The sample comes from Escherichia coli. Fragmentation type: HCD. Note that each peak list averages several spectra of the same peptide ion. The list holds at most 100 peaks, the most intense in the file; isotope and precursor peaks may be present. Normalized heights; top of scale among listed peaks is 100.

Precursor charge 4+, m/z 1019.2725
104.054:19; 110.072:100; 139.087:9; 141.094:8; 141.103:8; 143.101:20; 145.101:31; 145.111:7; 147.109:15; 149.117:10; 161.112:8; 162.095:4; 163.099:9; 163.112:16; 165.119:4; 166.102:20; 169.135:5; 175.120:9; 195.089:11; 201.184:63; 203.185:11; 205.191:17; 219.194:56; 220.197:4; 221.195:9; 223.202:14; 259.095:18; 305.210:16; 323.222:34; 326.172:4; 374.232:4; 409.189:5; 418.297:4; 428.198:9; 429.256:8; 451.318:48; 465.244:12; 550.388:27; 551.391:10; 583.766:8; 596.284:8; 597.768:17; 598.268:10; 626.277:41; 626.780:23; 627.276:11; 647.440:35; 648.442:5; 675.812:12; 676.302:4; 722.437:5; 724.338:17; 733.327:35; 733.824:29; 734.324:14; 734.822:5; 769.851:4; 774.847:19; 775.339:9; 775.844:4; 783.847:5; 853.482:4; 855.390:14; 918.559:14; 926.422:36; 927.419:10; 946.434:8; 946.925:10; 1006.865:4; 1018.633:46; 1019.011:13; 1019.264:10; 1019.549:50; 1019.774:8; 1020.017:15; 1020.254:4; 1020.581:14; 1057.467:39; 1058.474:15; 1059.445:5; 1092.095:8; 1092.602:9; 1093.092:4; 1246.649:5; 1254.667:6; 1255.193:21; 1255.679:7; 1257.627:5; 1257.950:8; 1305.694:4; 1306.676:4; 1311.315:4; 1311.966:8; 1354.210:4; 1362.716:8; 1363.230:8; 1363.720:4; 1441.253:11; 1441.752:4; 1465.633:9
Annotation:
451.318  y1
550.388  y2
722.437  y4
918.559  y6
465.244  b1
596.284  b2
1019.264  parent++++
326.172  int. PID
409.189  int. HGVD
104.054  M immonium
110.072  H immonium
305.210  intact tag
551.391  y2 isotope
ID: (itraq8)-C(cam)MK(itraq8)MAMHGVDTPIDYLNSHGTSTPVGDVK(itraq8)
ID confidence: 0.60
Runners-up: something unlisted, probability 0.40